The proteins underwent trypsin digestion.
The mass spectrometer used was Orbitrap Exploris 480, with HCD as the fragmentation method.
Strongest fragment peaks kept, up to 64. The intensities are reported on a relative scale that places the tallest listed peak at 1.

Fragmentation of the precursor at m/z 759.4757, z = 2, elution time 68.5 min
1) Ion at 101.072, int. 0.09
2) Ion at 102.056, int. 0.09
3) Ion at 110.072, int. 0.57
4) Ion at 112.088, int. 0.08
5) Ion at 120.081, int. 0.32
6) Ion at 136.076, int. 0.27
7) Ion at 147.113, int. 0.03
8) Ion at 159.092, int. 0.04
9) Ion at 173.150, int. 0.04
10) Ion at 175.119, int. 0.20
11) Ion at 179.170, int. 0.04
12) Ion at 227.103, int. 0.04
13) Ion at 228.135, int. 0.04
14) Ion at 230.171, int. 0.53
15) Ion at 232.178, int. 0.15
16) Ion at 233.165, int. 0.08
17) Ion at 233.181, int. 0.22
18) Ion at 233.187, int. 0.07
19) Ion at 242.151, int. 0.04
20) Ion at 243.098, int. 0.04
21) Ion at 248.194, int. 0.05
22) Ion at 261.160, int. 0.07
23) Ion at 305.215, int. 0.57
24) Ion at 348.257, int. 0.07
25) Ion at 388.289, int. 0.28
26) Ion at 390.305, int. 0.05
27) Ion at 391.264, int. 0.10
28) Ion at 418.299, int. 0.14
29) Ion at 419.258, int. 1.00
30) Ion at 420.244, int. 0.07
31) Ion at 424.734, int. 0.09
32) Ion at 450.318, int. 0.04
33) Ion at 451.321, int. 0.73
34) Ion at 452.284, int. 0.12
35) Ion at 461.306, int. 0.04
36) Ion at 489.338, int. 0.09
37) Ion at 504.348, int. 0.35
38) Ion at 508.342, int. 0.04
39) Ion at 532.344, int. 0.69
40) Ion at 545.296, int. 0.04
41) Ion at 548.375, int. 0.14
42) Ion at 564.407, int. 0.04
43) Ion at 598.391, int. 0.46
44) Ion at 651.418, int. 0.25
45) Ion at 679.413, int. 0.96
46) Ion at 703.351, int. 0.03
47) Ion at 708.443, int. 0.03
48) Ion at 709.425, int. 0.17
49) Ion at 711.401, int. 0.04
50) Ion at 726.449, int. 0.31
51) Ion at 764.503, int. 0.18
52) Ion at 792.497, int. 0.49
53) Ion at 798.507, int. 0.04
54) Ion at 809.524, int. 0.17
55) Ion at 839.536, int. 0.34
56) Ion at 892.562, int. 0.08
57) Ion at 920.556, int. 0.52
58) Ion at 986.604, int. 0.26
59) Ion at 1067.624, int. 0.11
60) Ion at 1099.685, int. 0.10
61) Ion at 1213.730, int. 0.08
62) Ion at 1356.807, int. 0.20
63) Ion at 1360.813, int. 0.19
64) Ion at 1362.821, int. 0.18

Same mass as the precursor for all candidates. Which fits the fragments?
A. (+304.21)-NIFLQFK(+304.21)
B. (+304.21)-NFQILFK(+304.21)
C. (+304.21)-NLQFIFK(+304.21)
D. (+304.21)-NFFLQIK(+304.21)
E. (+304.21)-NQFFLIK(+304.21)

Answer: A, (+304.21)-NIFLQFK(+304.21).

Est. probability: 99%
Peak labels: 451.321 y_1; 598.391 y_2; 726.449 y_3; 839.536 y_4; 986.604 y_5; 1099.685 y_6; 419.258 b_1; 532.344 b_2; 679.413 b_3; 792.497 b_4; 920.556 b_5; 1067.624 b_6; 708.443 y_3-H2O; 709.425 y_3-NH3; 391.264 a_1; 504.348 a_2; 651.418 a_3; 764.503 a_4; 892.562 a_5; 233.165 internal IF-CO; 242.151 internal LQ; 261.160 internal IF; 101.072 Imm-Q; 120.081 Imm-F; 305.215 whole tag